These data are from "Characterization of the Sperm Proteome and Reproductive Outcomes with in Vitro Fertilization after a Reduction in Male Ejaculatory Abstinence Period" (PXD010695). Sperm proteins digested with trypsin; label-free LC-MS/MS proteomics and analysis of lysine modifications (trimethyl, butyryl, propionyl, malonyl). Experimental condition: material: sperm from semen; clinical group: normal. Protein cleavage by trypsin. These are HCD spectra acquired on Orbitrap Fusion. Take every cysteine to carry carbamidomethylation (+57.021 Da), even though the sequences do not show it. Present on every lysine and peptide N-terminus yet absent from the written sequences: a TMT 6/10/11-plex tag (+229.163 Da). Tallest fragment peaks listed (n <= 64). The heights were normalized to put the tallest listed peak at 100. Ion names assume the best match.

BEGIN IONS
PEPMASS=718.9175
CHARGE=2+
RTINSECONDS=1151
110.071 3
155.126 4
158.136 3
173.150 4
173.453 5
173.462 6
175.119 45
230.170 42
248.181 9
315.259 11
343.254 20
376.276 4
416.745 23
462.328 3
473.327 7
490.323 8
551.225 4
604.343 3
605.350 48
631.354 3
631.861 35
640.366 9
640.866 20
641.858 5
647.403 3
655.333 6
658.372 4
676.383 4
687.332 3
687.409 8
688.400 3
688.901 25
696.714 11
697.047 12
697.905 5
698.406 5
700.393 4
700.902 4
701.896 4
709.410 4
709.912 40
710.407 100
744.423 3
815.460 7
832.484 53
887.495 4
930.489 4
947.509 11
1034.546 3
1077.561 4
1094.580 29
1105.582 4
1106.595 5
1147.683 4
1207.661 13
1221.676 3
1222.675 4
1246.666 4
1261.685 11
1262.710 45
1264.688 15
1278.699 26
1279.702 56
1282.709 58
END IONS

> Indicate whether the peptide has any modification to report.
No, none.

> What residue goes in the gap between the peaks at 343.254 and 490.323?
Between the peaks lies a gap of 147.069, matching phenylalanine (F), for which the residue mass is 147.068.

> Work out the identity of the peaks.
175.12 = y1 | 230.17 = whole tag | 315.26 = a1 | 343.25 = b1 | 416.75 = y5^2+ | 462.33 = a2 | 490.32 = b2 | 605.35 = b3 | 631.86 = b7^2+ | 647.40 = y3 | 658.37 = b4-H2O | 676.38 = b4 | 709.91 = prec-H2O^2+ | 710.41 = prec-NH3^2+ | 744.42 = y4-NH3 | 815.46 = y5-NH3 | 832.48 = y5 | 930.49 = y6-NH3 | 947.51 = y6 | 1077.56 = y7-NH3 | 1094.58 = y7 | 1147.68 = b6 | 1262.71 = b7

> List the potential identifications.
LFDANKDR (0.99)